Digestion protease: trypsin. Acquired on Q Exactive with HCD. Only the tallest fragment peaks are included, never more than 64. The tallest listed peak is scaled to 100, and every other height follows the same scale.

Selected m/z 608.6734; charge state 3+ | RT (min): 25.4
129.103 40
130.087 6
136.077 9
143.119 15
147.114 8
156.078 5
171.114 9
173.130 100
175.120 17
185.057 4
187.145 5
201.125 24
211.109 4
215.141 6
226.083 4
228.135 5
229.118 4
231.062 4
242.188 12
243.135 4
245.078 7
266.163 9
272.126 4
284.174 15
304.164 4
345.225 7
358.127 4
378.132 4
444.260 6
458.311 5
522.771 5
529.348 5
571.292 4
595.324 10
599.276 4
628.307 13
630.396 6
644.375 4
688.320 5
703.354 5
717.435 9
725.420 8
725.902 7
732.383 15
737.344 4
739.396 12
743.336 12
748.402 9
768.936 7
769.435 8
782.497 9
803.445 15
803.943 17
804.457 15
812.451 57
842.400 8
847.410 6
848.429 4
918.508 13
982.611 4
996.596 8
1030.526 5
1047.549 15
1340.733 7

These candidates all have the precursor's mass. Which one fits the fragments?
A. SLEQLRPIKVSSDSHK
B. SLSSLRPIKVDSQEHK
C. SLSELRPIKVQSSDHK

B, namely SLSSLRPIKVDSQEHK. Matched b and y ion counts: 4 for A, 11 for B and 5 for C.

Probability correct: 99%
What each peak is: y1-H2O+ (129.10), y1-NH3+ (130.09), y1+ (147.11), a2+ (173.13), b2+ (201.13), int(IK) (242.19), y2-H2O+ (266.16), y2+ (284.17), int(SSLR) (444.26), y5+ (628.31), b6+ (644.38), y12++ (725.42), y6+ (743.34), y13++ (768.94), y13++ iso1 (769.44), y14-H2O++ (803.45), y14-NH3++ (803.94), y14++ (812.45), y7+ (842.40), b9+ (982.61)